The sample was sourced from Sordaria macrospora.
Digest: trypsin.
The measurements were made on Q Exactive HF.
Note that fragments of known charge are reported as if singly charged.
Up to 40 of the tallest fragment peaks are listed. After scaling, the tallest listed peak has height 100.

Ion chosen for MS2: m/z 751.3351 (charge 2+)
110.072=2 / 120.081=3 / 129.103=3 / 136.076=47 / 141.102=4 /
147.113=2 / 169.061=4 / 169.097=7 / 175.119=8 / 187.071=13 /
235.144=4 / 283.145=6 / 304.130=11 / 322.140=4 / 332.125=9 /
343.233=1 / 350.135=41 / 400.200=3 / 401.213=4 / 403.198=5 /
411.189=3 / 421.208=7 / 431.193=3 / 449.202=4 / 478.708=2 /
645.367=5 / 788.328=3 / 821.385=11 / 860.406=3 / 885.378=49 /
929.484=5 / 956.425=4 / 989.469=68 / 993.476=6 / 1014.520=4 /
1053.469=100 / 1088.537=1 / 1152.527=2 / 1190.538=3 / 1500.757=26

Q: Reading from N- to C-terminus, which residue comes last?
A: Residue: arginine (R).

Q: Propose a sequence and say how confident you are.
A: EGYVPAPTSM(ox)YDR
Assignment confidence: 99%

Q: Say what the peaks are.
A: 136.076 [immonium Y]; 141.102 [internal PA-CO]; 169.061 [b2-H2O]; 169.097 [internal PA]; 175.119 [y1]; 187.071 [b2]; 322.140 [a3]; 332.125 [b3-H2O]; 350.135 [b3]; 421.208 [a4]; 431.193 [b4-H2O]; 449.202 [b4]; 478.708 [y8^2]; 788.328 [y6]; 821.385 [y7-CH4SO]; 885.378 [y7]; 956.425 [y8]; 989.469 [y9-CH4SO]; 1053.469 [y9]; 1088.537 [y10-CH4SO]; 1152.527 [y10]

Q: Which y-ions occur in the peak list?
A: y1, y6, y7, y8, y9 and y10.

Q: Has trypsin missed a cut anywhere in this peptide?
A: Missed sites: 0.

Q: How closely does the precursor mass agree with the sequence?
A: The mass error is +0.1 ppm, as the calculated m/z is 751.3350.